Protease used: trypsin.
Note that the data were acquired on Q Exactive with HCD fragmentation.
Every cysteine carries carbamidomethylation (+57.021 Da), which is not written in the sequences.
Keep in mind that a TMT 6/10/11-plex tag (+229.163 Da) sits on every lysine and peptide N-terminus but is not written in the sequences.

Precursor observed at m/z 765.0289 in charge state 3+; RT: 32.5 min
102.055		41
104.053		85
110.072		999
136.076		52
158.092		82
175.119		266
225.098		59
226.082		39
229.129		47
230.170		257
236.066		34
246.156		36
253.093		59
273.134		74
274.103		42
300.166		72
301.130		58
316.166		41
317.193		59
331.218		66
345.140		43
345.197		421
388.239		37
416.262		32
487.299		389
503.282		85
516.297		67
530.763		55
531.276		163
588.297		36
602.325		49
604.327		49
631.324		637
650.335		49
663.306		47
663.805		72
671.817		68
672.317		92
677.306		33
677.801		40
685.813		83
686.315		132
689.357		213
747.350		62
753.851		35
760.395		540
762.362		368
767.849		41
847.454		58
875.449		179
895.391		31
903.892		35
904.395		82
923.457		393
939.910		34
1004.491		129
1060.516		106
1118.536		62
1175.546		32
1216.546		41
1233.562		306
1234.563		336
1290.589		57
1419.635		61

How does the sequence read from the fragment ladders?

Precursor m/z 765.0289 at 3+ works out to 2292.065 Da neutral mass.

y-ion ladder, read starting at the C-terminus, from H2O plus a proton (19.018):
y1 175.119: +156.101 = R
y2 246.156: +71.037 = A
y3 317.193: +71.037 = A
y4 416.262: +99.069 = V
y5 487.299: +71.037 = A
y6 602.325: +115.026 = D
y7 689.357: +87.032 = S
y8 760.395: +71.038 = A
y9 923.457: +163.062 = Y
y10 1060.516: +137.059 = H
y11 1175.546: +115.030 = D
MH+ exceeds the last y ion by 1117.53, corresponding to a gap (residues unknown)

b series, read from the N-terminus, starting from a proton (1.007):
b1 331.218: +330.211 = T with the terminal +229.16
b2 388.239: +57.021 = G
b3 516.297: +128.058 = Q
b4 631.324: +115.027 = D
b5 762.362: +131.038 = M
b6 875.449: +113.087 = L/I
b7 1004.491: +129.042 = E
b8 1118.536: +114.045 = N
b9 1233.562: +115.026 = D

Match = TGQDMIENDHYASDAVAAR, mass (calc.) = 2292.064 Da. These steps cannot tell L from I.

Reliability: near certain
Marked peaks:
175.119,y1
246.156,y2
317.193,y3
416.262,y4
487.299,y5
602.325,y6
689.357,y7
760.395,y8
923.457,y9
1060.516,y10
530.763,y10++
1175.546,y11
331.218,b1
388.239,b2
516.297,b3
631.324,b4
762.362,b5
875.449,b6
1004.491,b7
1118.536,b8
1233.562,b9
685.813,b10++
903.892,b14++
158.092,y1-NH3
229.129,y2-NH3
300.166,y3-NH3
677.306,b10-NH3++
847.454,a6
225.098,int(DH-CO)
253.093,int(DH)
273.134,int(HY-CO)
274.103,int(ASD)
301.130,int(HY)
345.140,int(ASDA)
102.055,Imm-E
104.053,Imm-M
110.072,Imm-H
136.076,Imm-Y
230.170,whole tag
686.315,b10++ iso1
1234.563,b9 iso1